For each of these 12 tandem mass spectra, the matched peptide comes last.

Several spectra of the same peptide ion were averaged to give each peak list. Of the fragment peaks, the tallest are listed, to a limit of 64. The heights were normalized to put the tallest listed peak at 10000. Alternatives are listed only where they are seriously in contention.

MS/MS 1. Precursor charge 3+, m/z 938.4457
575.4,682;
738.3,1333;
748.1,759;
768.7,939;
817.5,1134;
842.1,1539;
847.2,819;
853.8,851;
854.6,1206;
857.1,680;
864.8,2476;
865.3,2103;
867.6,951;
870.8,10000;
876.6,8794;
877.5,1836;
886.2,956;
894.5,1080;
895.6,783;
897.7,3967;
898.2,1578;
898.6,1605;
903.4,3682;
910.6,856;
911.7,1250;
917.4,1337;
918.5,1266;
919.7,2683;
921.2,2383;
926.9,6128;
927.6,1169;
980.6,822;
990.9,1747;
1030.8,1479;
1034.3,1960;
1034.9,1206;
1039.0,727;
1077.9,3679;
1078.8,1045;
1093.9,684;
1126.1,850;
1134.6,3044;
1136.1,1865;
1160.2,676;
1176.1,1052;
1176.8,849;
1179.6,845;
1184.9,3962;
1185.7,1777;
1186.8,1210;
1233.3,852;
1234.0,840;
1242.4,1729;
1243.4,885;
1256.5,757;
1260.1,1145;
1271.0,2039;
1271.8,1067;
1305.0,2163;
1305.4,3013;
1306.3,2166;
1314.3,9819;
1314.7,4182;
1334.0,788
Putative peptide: SVSGNTNSSSVSGNHAAEFLEYVESLK (confidence 99%)
Protein's organism: Schizosaccharomyces pombe
Assignments: y_25++ 1314.3; y_25+++ 876.6; y_16++ 897.7; y_22++ 1184.9; b_10-H2O+ 903.4; y_20++ 1077.9; y_21++ 1134.6; b_10+ 921.2; y_24++ 1271.0; y_19++ 1034.3; y_18++ 990.9; y_23++ 1242.4; b_19++ 917.4; y_6+ 738.3; y_7+ 867.6; y_13++ 768.7; y_15++ 853.8; b_24++ 1234.0; y_8+ 980.6; b_26++ 1334.0; y_10+ 1256.5; y_5+ 575.4

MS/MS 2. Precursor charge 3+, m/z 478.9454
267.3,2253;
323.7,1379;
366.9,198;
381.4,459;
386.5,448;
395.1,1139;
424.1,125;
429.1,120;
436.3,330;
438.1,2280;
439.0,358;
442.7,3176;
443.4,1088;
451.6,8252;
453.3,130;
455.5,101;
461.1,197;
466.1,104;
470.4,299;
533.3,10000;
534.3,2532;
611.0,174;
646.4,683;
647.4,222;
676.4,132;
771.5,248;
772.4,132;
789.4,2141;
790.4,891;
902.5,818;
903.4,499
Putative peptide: TIHLGPGILPNFR (confidence 90%)
Protein's organism: Schizosaccharomyces pombe
Assignments: y_4+ 533.3; b_9++ 451.6; b_9-H2O++ 442.7; y_4+ 13C 534.3; y_4++ 267.3; b_8+ 789.4; y_5++ 323.7; b_8++ 395.1; b_8+ 13C 790.4; b_9+ 902.5; y_5+ 646.4; b_9+ 13C 903.4; b_8-H2O++ 386.5; y_3+ 436.3; b_8-H2O+ 771.5; y_5+ 13C 647.4; b_7+ 676.4; b_8-H2O+ 13C 772.4

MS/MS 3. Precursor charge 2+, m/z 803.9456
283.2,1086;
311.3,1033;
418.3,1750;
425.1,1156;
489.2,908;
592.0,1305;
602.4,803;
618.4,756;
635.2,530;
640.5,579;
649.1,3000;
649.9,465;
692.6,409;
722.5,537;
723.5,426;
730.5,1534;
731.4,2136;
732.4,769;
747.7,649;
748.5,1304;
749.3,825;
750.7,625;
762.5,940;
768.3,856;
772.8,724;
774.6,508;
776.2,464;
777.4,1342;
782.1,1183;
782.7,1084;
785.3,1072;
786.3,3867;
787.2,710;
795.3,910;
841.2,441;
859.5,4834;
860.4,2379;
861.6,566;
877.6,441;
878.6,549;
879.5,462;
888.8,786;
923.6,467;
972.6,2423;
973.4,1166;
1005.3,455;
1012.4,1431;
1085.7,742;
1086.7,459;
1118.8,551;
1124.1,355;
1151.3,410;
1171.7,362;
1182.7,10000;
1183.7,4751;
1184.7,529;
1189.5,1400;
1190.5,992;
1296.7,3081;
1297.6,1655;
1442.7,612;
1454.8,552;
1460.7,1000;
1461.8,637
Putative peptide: YFNPLIEQLASLAK (confidence 99%)
Protein's organism: Schizosaccharomyces pombe
Assignments: y_11+ 1182.7; y_8+ 859.5; y_11+ 13C 1183.7; y_12+ 1296.7; y_12++ 649.1; y_9+ 972.6; b_6-NH3+ 731.4; y_4+ 418.3; y_12+ 13C 1297.6; y_7+ or b_6-H2O+ 730.5; b_10+ 1189.5; y_11++ 592.0; b_6+ 748.5; y_9+ 13C 973.4; b_3+ 425.1; a_2+ 283.2; b_2+ 311.3; b_13+ 1460.7; b_10+ 13C 1190.5; p-H2O++ 795.3; y_5+ 489.2; y_6+ 602.4; b_6-NH3+ 13C 732.4; b_5-NH3+ 618.4; y_10+ 1085.7; b_13+ 13C 1461.8; b_13-H2O+ 1442.7; b_9+ 1118.8; y_13++ 722.5; b_5+ 635.2; y_10+ 13C 1086.7; b_7+ 877.6; b_10-H2O+ 1171.7

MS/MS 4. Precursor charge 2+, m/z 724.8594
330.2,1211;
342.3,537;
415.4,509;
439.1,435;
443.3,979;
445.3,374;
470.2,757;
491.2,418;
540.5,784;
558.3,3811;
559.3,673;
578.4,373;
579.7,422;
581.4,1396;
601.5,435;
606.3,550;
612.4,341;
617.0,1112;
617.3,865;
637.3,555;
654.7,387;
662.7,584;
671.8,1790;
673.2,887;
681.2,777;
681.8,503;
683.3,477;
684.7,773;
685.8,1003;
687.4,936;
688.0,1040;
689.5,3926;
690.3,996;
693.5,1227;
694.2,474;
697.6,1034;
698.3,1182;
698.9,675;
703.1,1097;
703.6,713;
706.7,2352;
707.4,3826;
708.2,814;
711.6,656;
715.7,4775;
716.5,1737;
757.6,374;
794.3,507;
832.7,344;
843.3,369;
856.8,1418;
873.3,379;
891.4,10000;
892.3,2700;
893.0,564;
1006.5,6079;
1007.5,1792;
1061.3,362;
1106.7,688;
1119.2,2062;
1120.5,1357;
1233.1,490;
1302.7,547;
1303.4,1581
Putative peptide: TDILDPTSSDSAVK (confidence 99%)
Protein's organism: Schizosaccharomyces pombe
Assignments: y_9+ 891.4; y_10+ 1006.5; p-H2O++ 715.7; b_5+ 558.3; y_9+ 13C 892.3; y_10+ 13C 1007.5; y_7+ 693.5; b_3+ 330.2; y_12++ 617.0; b_4+ 443.3; b_5+ 13C 559.3; b_6-H2O+ 637.3; y_6+ 606.3; b_13+ 1302.7; a_4+ 415.4; b_8+ 843.3

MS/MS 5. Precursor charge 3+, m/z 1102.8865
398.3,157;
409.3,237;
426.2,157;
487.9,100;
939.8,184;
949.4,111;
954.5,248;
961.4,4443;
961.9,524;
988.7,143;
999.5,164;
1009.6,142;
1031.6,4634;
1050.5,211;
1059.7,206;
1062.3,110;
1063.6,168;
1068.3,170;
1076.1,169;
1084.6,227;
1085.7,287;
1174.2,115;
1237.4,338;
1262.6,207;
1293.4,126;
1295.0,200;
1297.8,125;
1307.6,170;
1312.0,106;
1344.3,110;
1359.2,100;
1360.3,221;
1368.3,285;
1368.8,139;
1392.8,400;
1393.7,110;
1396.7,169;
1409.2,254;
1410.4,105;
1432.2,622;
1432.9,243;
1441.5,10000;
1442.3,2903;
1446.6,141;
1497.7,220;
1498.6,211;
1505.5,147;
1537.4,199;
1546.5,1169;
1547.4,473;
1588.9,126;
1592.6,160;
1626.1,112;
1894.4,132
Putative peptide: TNPLPPVDESFLM[Oxidation]GSISSDTVDTLHTYLIK (confidence 90%)
Protein's organism: Schizosaccharomyces pombe
Assignments: y_26++ 1441.5; y_28+++ 1031.6; y_26+++ 961.4; y_28++ 1546.5; y_26-H2O++ 1432.2; y_25++ 1392.8; y_22++ 1237.4; y_9-H2O+ 1085.7; b_4-NH3+ 409.3; b_10+ 1050.5; y_23++ 1295.0

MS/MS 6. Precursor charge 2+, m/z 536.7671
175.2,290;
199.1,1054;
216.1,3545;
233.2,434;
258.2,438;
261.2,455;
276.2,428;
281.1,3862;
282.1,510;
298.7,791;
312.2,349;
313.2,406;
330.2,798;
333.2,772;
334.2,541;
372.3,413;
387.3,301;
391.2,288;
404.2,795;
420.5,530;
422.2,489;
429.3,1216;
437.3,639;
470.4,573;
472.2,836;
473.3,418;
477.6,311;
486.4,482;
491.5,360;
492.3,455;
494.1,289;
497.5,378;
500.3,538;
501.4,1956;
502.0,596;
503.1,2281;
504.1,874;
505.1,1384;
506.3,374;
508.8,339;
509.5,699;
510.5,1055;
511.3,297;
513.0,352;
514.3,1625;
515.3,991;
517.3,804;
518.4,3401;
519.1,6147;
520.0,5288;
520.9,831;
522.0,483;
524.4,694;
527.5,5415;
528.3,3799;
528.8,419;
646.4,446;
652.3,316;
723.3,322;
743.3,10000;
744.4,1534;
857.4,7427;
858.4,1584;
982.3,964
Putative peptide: TNNPELAGEK (confidence 99%)
Protein's organism: Schizosaccharomyces pombe
Assignments: y_7+ 743.3; y_8+ 857.4; p-H2O++ 527.5; b_2+ 216.1; y_8+ 13C 858.4; y_7+ 13C 744.4; y_8++ 429.3; b_2-NH3+ 199.1; y_5+ 517.3; b_3+ 330.2; y_4+ 404.2; y_3+ 333.2; y_5-NH3+ 500.3; y_6+ 646.4; y_2-H2O+ 258.2; y_2+ 276.2; y_7++ 372.3; b_3-NH3+ 313.2; b_3-H2O+ 312.2; b_7-NH3+ 723.3; b_6-NH3+ 652.3

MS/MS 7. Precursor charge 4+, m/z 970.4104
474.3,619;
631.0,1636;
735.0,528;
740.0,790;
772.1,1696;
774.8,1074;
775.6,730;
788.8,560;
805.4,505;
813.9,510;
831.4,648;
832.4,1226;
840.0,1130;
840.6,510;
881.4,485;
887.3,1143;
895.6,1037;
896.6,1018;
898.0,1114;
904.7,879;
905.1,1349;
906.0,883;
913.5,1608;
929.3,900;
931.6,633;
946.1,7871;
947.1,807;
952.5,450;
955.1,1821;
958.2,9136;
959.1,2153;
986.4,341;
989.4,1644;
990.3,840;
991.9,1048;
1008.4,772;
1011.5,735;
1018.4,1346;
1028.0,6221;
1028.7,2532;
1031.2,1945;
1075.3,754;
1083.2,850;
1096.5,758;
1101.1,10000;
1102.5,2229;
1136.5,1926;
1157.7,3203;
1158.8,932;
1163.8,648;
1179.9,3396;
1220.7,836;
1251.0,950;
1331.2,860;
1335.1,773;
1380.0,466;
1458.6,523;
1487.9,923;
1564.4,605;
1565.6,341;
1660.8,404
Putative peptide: YYFTGC[Carbamidomethyl]NTPDC[Carbamidomethyl]WIM[Oxidation]YPWEAQDIEEHDSHVAK (confidence 90%)
Protein's organism: Schizosaccharomyces pombe
Assignments: y_18++ 1101.1; y_23+++ 958.2; y_16++ 946.1; y_19++ 1157.7; y_27+++ 1102.5; b_17++ 1136.5; y_19+++ 772.1; b_8-H2O+ 989.4; y_16+++ 631.0; b_14++ 913.5; b_13++ 840.0; y_24+++ 991.9; y_20++ 1251.0; y_26+++ 1083.2; b_8-H2O+ 13C 990.3; y_13++ 740.0; b_3+ 474.3

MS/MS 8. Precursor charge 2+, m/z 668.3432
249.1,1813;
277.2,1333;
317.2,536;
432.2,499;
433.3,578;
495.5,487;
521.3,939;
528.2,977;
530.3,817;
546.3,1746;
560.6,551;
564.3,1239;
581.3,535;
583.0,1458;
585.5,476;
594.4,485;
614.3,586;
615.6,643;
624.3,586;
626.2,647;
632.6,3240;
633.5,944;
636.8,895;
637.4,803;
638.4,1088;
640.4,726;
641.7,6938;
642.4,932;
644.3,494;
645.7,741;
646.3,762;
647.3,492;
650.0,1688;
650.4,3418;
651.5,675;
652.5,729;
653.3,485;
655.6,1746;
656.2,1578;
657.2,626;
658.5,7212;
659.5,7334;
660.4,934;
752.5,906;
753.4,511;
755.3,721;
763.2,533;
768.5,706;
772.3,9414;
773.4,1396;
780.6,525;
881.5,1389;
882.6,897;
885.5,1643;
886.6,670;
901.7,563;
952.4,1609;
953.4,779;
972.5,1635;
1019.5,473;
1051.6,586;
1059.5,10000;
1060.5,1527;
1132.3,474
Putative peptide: YLSSINPEDLGK (confidence 99%)
Protein's organism: Schizosaccharomyces pombe
Assignments: y_10+ 1059.5; y_7+ 772.3; p-H2O++ 659.5; y_6+ 658.5; a_6+ 650.4; a_2+ 249.1; b_5-H2O+ 546.3; y_8+ 885.5; y_9+ 972.5; y_10+ 13C 1060.5; y_7+ 13C 773.4; b_2+ 277.2; b_5+ 564.3; y_10-H2O++ 521.3; y_10++ 530.3; y_6-H2O+ 640.4; y_7-NH3+ 755.3; y_8+ 13C 886.6; b_4-H2O+ 433.3; y_3+ 317.2; y_4+ 432.2; b_9+ 1019.5

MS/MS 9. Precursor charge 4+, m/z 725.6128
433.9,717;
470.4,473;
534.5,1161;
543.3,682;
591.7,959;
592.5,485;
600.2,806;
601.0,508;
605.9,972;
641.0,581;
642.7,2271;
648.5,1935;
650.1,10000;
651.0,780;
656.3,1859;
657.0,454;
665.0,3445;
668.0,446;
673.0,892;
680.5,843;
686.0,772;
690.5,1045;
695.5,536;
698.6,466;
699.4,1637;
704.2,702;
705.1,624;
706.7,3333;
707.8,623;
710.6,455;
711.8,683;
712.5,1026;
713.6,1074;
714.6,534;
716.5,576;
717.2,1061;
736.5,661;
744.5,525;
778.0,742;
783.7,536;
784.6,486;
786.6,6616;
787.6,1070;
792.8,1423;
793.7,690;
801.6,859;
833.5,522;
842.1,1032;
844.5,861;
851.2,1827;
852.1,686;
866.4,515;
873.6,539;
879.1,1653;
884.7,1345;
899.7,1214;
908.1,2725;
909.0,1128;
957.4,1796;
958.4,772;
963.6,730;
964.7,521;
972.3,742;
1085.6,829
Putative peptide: TFESHELLQNEC[Carbamidomethyl]IPAGTDLLSFLHK (confidence 90%)
Protein's organism: Schizosaccharomyces pombe
Assignments: y_12++ 650.1; y_14++ 786.6; b_11++ 665.0; y_13++ 706.7; y_16++ 908.1; y_17+++ 648.5; y_15++ 851.2; b_8+ 957.4; y_23+++ 884.7; y_16+++ 605.9; b_7+ 844.5; b_13++ 801.6; b_9+ 1085.6; b_8+ 13C 958.4; y_6+ 744.5

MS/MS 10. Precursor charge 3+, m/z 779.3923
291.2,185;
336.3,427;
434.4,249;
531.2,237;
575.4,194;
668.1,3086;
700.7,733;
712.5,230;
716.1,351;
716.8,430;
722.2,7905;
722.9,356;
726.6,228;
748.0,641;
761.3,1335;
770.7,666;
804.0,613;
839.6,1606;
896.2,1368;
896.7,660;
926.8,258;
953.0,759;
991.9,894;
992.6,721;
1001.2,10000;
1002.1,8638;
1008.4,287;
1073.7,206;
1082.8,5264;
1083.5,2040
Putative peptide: TAYPLLALTM[Oxidation]ETM[Oxidation]VDQIHTR (confidence 90%)
Protein's organism: Schizosaccharomyces pombe
Assignments: y_17++ 1001.2; y_18+++ 722.2; y_18++ 1082.8; y_17+++ 668.1; y_14++ 839.6; y_15++ 896.2; y_17-H2O++ 991.9; y_13++ 804.0; b_3+ 336.3; b_7-H2O+ 712.5

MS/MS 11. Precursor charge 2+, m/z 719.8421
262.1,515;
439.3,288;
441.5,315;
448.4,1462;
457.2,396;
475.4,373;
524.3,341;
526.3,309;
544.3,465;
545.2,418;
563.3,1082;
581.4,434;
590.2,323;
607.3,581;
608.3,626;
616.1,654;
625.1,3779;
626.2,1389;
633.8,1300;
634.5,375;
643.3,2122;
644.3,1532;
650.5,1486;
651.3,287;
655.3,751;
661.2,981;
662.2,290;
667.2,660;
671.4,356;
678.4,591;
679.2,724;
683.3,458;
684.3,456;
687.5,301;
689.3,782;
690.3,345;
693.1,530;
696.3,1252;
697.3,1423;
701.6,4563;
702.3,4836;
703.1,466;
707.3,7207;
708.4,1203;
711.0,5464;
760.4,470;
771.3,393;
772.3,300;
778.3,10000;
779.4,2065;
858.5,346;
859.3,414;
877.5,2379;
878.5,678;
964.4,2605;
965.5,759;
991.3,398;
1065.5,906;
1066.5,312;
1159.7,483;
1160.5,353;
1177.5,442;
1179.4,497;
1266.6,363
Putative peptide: TASNTSVAGSDSVSR (confidence 99%)
Protein's organism: Schizosaccharomyces pombe
Assignments: y_8+ 778.3; y_7+ 707.3; p-H2O++ 711.0; y_13-H2O++ 625.1; y_10+ 964.4; y_9+ 877.5; b_7-H2O+ 643.3; y_8+ 13C 779.4; y_6+ 650.5; y_4+ 448.4; y_13++ 633.8; y_7+ 13C 708.4; y_5+ 563.3; b_7+ 661.2; y_11+ 1065.5; y_7-H2O+ 689.3; y_10+ 13C 965.5; y_9+ 13C 878.5; y_2+ 262.1; y_12+ 1179.4; y_8-H2O+ 760.4; b_6-H2O+ 544.3; b_13+ 1177.5; b_11+ 991.3; b_5-H2O+ 457.2; b_9-H2O+ 771.3; y_13+ 1266.6; b_10-H2O+ 858.5; y_11+ 13C 1066.5; b_7+ 13C 662.2; y_9++ 439.3

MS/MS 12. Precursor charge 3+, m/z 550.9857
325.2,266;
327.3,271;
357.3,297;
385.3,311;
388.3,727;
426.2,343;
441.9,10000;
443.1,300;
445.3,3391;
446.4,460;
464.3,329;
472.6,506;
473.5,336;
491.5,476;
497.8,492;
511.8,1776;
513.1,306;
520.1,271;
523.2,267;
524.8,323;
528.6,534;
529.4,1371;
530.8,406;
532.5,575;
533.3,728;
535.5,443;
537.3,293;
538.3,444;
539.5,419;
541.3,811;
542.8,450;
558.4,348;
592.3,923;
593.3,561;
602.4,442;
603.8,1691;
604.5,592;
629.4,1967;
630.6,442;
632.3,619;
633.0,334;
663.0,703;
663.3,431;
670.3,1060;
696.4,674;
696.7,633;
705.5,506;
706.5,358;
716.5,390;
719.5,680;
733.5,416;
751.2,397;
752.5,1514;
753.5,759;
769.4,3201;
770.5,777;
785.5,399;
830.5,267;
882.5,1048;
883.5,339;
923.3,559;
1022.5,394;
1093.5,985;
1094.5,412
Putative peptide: VNIVEDVPGVALGGALK (confidence 99%)
Protein's organism: Schizosaccharomyces pombe
Assignments: y_10++ 441.9; y_5+ 445.3; b_7+ 769.4; y_7+ 629.4; b_10++ 511.8; b_12++ 603.8; b_6+ 670.3; y_10+ 882.5; b_11+ 1093.5; y_6-NH3+ 541.3; b_7+ 13C 770.5; y_4+ 388.3; y_14++ 663.0; y_15++ 719.5; b_15++ 696.4; b_13++ 632.3; y_11++ 491.5; y_5+ 13C 446.4; y_7+ 13C 630.6; b_11+ 13C 1094.5; y_9+ 785.5; b_10+ 1022.5; y_6+ 558.4; b_4+ 426.2; y_10+ 13C 883.5; b_5-H2O+ 537.3; b_3+ 327.3

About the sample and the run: The sample is from Schizosaccharomyces pombe. Dissociation method: CID. Fragment masses are of low resolution, good to about 0.5 m/z.